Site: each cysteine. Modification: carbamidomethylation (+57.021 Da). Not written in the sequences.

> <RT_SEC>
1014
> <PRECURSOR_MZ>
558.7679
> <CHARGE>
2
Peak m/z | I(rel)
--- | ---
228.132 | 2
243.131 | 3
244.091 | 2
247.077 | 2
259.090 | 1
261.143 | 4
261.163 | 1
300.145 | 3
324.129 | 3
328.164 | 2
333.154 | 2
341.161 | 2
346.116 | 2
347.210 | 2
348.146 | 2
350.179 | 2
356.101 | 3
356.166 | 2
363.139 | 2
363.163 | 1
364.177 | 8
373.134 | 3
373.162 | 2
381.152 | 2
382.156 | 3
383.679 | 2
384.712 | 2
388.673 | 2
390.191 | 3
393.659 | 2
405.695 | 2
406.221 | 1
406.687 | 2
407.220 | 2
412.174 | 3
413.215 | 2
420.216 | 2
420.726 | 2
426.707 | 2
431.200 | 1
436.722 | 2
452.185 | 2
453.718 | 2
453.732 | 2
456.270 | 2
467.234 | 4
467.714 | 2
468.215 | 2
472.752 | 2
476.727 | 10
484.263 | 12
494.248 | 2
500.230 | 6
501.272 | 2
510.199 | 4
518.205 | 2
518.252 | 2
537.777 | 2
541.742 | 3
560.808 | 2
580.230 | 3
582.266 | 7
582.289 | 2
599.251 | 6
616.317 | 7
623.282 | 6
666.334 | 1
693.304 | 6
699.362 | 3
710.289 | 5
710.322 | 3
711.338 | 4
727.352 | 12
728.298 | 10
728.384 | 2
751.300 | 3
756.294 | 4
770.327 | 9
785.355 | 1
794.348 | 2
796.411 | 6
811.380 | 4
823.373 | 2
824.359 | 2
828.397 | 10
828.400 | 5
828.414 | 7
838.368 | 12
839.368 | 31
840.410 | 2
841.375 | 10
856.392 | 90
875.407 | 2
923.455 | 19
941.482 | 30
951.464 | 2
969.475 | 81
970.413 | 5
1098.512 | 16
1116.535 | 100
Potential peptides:
- KFAHDQELE [0.99]
Chemical formula: C49H73N13O17
Calculated mass: 1115.5247 Da
Error: -3.1 ppm
Matched intensity: 69%
From protein: DUF1476 domain-containing protein (CCNA_02575, A0A0H3CAW0)
Location: 14-22
Species: Caulobacter vibrioides
Precursor neutral mass: 1115.521 Da
Residues whose order the peaks leave open: K1-F2
Fragment matches: 243.13 is y2-H2O, 244.09 is internal-DQ, 261.14 is y2, 300.15 is b5 2+, 324.13 is internal-AHD, 347.21 is b3, 364.18 is b6 2+, 373.13 is internal-DQE, 381.15 is internal-HDQ, 390.19 is y3, 452.19 is internal-AHDQ, 456.27 is a4, 467.23 is b4-NH3, 476.73 is b8-NH3 2+, 484.26 is b4, 500.23 is y4-H2O, 518.25 is y4, 582.27 is b5-NH3, 710.32 is b6-NH3, 727.35 is b6, 770.33 is y6, 823.37 is y7-H2O, 828.40 is a7, 838.37 is b7-H2O, 839.37 is b7-NH3, 841.38 is y7, 856.39 is b7, 941.48 is a8, 951.46 is b8-H2O, 969.48 is b8, 970.41 is y8-H2O, 1116.54 is precursor

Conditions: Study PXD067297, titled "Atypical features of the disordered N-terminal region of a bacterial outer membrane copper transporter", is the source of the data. Sample species: Caulobacter vibrioides NA1000. Sample conditions: strain: NA1000; medium: PYE. The digest was prepared with trypsin. Mass spectrometer: timsTOF Pro.